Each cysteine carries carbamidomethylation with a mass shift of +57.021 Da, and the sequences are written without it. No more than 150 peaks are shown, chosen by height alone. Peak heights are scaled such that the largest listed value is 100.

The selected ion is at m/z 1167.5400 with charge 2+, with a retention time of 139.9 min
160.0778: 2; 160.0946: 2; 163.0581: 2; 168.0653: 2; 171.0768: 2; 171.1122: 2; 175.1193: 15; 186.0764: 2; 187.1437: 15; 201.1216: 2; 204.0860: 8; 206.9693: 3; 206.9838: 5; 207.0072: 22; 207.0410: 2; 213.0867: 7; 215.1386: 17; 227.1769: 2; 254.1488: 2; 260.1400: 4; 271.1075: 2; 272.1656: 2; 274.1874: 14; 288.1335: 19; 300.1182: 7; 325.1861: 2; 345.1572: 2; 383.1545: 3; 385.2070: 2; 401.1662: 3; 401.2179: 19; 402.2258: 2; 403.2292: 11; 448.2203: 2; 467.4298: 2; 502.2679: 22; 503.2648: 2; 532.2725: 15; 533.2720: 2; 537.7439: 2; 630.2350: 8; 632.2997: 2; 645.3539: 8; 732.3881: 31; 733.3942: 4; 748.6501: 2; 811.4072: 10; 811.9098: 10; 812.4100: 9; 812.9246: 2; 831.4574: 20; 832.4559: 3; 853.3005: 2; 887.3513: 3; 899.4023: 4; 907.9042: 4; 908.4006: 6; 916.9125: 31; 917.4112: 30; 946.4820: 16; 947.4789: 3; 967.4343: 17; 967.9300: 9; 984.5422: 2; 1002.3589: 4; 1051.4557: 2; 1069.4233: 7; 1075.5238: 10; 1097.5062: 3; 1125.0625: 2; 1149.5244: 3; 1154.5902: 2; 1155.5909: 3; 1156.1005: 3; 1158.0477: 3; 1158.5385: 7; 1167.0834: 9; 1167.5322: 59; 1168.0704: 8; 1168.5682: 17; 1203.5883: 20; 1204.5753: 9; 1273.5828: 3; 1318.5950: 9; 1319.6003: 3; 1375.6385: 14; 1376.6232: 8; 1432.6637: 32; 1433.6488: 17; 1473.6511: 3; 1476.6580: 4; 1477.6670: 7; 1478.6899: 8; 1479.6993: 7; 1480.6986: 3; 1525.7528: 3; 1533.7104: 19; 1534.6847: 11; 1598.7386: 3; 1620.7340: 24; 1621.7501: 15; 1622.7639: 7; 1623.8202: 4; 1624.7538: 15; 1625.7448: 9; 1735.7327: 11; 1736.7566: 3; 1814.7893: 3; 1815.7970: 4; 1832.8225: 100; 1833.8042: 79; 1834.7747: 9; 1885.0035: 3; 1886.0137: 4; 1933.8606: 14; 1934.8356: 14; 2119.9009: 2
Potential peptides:
1. TLWTPDSTGGDQEDVSLEEVR, probability 99%
Modifications: none | Elemental formula: C98H152N26O40 | Mass error: -0.2 ppm | Share of listed intensity explained: 61% | Organism: Homo sapiens | Order not fixed by the main ion series: T1-L2, P5-D6
Fragment matches: y1 175.1193, a2 187.1437, int(SL) 201.1216, int(PD) 213.0867, b2 215.1386, int(WT-CO) 260.1400, y2 274.1874, int(WT) 288.1335, int(PDS) 300.1182, int(TPDS) 401.1662, b3 401.2179, y3 403.2292, b4 502.2679, y4 532.2725, y4 isotope 533.2720, y5 645.3539, y6 732.3881, y6 isotope 733.3942, y7 831.4574, y7 isotope 832.4559, y17-H2O^2 907.9042, y17-NH3^2 908.4006, y17^2 916.9125, y17^2 isotope 917.4112, y8 946.4820, y8 isotope 947.4789, y18^2 967.4343, y18^2 isotope 967.9300, y19-H2O^2 1051.4557, y9 1075.5238, precursor-H2O^2 1158.5385, precursor^2 1167.5322, y10 1203.5883, y11 1318.5950, y11 isotope 1319.6003, y12 1375.6385, y13 1432.6637, y14 1533.7104, y15 1620.7340, y15 isotope 1621.7501, y15 2nd isotope 1622.7639, y17-H2O 1814.7893, y17-NH3 1815.7970, y17 1832.8225, y18 1933.8606

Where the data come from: Source organism: Homo sapiens. Experimental condition: strain: OVISE; material: cultured cells; genotype: ARID1A mutant with tet-inducible wild-type ARID1A; treatment: doxycycline (ARID1A induction); dose: 1 µg/ml; time: 96 h; medium: RPMI 1640 with 10% fetal calf serum. The experiment used HCD for fragmentation.